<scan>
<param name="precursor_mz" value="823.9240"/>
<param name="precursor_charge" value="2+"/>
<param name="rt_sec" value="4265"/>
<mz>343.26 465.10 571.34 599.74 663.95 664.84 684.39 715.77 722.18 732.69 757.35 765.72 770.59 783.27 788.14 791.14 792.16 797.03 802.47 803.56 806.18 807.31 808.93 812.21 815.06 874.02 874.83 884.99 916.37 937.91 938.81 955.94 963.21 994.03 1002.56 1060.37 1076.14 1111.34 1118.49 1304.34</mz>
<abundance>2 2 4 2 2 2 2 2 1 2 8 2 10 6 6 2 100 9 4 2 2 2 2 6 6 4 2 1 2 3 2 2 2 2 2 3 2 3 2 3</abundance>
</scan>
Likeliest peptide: (tmt)-IVEISYYNM(ox)NR (90%)
Mass error: -0.1 ppm
Cleavages seen: 3 of 10
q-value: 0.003
Source protein: Brefeldin A-inhibited guanine nucleotide-exchange protein 2 (ARFGEF2, Q9Y6D5)
Peak identities: {"b3": 571.34, "b6-H2O": 916.37, "y7": 963.21, "y10": 1304.34}

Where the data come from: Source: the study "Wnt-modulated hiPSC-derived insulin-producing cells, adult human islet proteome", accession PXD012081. This one is from Homo sapiens. Experimental condition: run type: fraction series; material: hiPSC-derived pancreatic endocrine cells and adult pancreatic islets (mixed in TMT pool); extract: basic pH reversed-phase peptide fraction. The digesting enzyme was trypsin. Instrument used: Orbitrap Fusion. Fragmentation used: CID. Fragments were measured at unit resolution, so match them within 0.5 m/z.